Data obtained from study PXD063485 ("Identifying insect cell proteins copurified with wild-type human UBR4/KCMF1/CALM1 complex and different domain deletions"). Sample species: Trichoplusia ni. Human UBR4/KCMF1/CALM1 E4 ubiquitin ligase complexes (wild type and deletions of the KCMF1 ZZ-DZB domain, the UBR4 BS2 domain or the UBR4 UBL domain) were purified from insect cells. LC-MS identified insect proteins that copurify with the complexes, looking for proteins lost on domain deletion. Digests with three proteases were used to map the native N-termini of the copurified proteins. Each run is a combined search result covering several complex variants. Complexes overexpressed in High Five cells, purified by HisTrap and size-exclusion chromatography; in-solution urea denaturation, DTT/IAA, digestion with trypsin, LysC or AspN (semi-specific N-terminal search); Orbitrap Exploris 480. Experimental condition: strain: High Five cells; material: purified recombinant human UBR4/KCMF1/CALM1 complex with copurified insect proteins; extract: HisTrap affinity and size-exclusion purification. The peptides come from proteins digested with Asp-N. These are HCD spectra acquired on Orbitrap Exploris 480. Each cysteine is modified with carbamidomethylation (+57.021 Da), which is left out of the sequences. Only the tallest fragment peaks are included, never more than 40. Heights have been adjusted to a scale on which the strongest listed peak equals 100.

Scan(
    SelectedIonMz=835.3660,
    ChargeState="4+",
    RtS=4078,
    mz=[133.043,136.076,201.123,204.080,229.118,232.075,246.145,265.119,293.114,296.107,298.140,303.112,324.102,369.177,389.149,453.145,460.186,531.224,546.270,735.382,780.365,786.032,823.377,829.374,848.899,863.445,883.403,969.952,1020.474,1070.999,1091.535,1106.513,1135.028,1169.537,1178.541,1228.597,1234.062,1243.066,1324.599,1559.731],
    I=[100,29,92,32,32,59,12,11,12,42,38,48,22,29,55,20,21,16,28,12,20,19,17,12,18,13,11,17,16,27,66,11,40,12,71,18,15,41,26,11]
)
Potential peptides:
#1 DLCAACYESGATTNQHTTEHPMQCILSRS (very strong, 99%)
Modifications: only the fixed ones; Chemical formula: C134H212N42O50S4; Precursor error: +3.8 ppm; Intensity explained: 91%; Bonds covered: 18 of 28; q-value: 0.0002; Protein: RING-type E3 ubiquitin transferase (LOC113499596, A0A7E5W6Q4); Location: 31-59; Taxon: Trichoplusia ni
Assignments: 133.043 C(cam) immonium | 201.123 a2 | 1178.541 y21++ | 1091.535 y9 | 232.075 CA internal | 389.149 b3 | 303.112 CAA internal | 296.107 CY-CO internal | 1243.066 y22++ | 1135.028 y20++ | 204.080 CA-CO internal | 229.118 b2 | 136.076 Y immonium | 546.270 y9++ | 1070.999 y18++ | 1324.599 y23++ | 324.102 CY internal | 460.186 b4 | 453.145 CYE internal | 780.365 y13++ | 786.032 y21+++ | 1228.597 y10 | 848.899 y14++ | 969.952 y16++ | 531.224 b5 | 1020.474 y17++ | 1234.062 y22-H2O++ | 863.445 y7 | 735.382 y6 | 1169.537 y21-H2O++ | 293.114 YE internal | 265.119 YE-CO internal | 883.403 y23+++ | 1559.731 y13 | 1106.513 y19++